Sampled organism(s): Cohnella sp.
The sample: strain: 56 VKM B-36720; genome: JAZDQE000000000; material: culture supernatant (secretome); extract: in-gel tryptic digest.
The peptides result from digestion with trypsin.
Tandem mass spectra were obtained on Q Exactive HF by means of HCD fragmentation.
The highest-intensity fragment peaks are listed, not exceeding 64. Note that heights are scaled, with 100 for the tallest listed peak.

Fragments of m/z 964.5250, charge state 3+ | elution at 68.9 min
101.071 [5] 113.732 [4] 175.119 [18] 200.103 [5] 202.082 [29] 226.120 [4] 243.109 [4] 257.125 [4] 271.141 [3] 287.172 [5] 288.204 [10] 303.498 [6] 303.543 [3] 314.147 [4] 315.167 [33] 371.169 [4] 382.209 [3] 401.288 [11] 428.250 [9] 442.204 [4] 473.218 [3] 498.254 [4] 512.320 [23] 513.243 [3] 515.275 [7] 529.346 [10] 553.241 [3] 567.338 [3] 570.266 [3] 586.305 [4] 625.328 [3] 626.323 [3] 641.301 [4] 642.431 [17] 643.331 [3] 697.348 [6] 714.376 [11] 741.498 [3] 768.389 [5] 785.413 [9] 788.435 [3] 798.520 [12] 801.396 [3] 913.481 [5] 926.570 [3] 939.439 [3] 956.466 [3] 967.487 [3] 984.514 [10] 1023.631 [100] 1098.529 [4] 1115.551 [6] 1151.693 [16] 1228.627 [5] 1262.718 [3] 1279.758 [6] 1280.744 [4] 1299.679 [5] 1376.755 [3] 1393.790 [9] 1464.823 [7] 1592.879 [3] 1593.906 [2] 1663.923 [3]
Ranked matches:
1. SNILSQAAQAMLAQANQQPQGVLQLLR, probability 0.99
Mods: none; Formula: C123H211N39O39S; Theoretical neutral mass: 2890.5447 Da; Precursor mass error: +2.9 ppm; Cleavages seen: 24 of 26; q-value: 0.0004; From protein: Flagellin (KB449_35815, A0ABT6TU15); Order taken from the database: S1-N2, Q6-A7
Assignments:
* 175.12 = y(1)
* 288.20 = y(2)
* 401.29 = y(3)
* 529.35 = y(4)
* 642.43 = y(5)
* 741.50 = y(6)
* 798.52 = y(7)
* 926.57 = y(8)
* 1023.63 = y(9)
* 512.32 = y(9)^2
* 1151.69 = y(10)
* 1279.76 = y(11)
* 1393.79 = y(12)
* 1464.82 = y(13)
* 1592.88 = y(14)
* 1663.92 = y(15)
* 202.08 = b(2)
* 315.17 = b(3)
* 428.25 = b(4)
* 515.28 = b(5)
* 714.38 = b(7)
* 785.41 = b(8)
* 913.48 = b(9)
* 984.51 = b(10)
* 1115.55 = b(11)
* 1228.63 = b(12)
* 1299.68 = b(13)
* 1262.72 = y(11)-NH3
* 1376.76 = y(12)-NH3
* 788.44 = y(14)-NH3^2
* 498.25 = b(5)-NH3
* 625.33 = b(6)-H2O
* 626.32 = b(6)-NH3
* 697.35 = b(7)-NH3
* 768.39 = b(8)-NH3
* 967.49 = b(10)-NH3
* 1098.53 = b(11)-NH3
* 287.17 = a(3)
* 200.10 = internal QA
* 226.12 = internal QP
* 243.11 = internal NQ
* 257.13 = internal QQ
* 271.14 = internal QAA
* 314.15 = internal QAN
* 371.17 = internal NQQ
* 382.21 = internal PQGV
* 442.20 = internal QANQ
* 101.07 = imm. Q